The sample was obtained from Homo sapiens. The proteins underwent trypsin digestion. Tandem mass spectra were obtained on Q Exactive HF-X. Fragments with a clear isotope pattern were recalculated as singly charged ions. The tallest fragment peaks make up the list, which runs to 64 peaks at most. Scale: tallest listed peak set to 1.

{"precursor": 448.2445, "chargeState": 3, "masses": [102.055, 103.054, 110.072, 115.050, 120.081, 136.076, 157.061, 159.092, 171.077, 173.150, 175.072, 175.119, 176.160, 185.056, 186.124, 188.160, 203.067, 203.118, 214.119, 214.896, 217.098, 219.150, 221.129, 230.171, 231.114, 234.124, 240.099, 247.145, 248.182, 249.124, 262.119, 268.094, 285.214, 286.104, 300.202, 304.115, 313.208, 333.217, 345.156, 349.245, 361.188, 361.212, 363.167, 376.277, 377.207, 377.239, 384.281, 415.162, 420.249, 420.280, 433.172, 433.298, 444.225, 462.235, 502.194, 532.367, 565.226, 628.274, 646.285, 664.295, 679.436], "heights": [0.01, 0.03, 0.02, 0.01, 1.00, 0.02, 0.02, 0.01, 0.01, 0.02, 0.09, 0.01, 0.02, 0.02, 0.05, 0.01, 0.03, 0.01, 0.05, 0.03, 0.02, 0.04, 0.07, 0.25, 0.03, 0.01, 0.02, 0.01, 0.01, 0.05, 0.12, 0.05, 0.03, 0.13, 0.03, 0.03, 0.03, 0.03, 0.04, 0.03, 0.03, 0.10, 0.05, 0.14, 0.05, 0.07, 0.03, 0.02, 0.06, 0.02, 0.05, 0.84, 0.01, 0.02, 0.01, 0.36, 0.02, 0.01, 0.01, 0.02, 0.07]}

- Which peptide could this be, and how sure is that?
  DSTFNVFVGK(+229.16), probability 99%

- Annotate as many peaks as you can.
  immonium F 120.081, y2 433.298, y3 532.367, whole tag 230.171, y1 376.277, b3-18 286.104, internal FN 262.119, a2 175.072, y4 679.436, internal TF-28 221.129, internal TFN 363.167, internal TF 249.124, internal NV-28 186.124, b4-18 433.172, internal NV 214.119, internal VF-28 219.150, internal TFN-18 345.156, internal FNV 361.188, b2 203.067, b3 304.115, internal TF-18 231.114, b6 664.295, b5 565.226, b2-18 185.056, internal TFNV 462.235, internal FN-28 234.124, internal VF 247.145, b6-18 646.285

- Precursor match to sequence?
  The calculated value is m/z 448.2450, and the resulting error is -1.1 ppm.

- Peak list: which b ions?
  b2, b3, b5 and b6.